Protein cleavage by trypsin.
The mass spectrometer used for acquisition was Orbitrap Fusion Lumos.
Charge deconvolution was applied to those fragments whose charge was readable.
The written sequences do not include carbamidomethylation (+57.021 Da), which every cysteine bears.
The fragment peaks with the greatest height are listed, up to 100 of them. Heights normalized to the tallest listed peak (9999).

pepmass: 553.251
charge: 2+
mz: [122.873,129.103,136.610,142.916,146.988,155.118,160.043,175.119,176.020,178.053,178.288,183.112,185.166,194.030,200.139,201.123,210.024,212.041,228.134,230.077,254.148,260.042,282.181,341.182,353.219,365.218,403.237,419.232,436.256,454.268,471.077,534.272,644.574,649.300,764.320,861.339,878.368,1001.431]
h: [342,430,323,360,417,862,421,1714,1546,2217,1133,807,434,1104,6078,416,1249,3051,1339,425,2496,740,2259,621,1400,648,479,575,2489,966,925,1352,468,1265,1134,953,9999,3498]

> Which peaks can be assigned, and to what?
* 878.37 = y7
* 200.14 = a2
* 175.12 = y1
* 534.27 = y4
* 228.13 = b2
* 649.30 = y5
* 764.32 = y6
* 861.34 = y7-NH3
* 230.08 = int ND

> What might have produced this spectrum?
NINDDMLDR
How sure: firm, 99%